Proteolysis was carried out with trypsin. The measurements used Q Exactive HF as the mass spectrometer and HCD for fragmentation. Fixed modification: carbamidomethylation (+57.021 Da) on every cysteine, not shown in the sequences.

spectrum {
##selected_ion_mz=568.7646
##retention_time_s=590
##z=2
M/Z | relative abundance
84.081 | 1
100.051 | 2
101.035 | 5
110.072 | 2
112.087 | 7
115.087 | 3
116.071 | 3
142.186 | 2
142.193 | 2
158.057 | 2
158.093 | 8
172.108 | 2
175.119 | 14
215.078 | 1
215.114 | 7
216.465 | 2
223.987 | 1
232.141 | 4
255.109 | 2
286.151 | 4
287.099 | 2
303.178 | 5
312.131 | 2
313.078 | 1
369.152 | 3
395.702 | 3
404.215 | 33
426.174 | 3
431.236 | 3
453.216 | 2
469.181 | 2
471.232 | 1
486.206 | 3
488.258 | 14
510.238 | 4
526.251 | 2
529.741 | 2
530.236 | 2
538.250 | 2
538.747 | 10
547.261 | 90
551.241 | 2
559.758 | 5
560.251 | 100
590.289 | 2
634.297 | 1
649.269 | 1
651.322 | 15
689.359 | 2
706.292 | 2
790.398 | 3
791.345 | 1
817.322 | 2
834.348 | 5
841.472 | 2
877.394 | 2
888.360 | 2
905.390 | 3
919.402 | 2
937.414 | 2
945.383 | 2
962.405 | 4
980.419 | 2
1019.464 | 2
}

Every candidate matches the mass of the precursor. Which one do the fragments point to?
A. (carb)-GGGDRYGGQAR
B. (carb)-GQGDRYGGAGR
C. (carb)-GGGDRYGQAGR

Best fit: C

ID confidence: highly likely
Fragment matches:
parent-17^2	560.251
y7^2	404.215
y6	651.322
y1	175.119
y5	488.258
y1-17	158.093
y2-17	215.114
immonium R-17	112.087
parent-18^2	559.758
y3	303.178
b8	834.348
b1	101.035
y2	232.141
b10	962.405
y3-17	286.151
y10-17^2	510.238
b9	905.390
y7-17^2	395.702
b5	486.206
y7-17	790.398
y4	431.236
b2	158.057
a9	877.394
b10-17	945.383
b7	706.292
b5-17	469.181
y10-17	1019.464
b9-17	888.360
b8-17	817.322
y8-17^2	453.216
b6	649.269
b3	215.078
y5-17	471.232
y6-17	634.297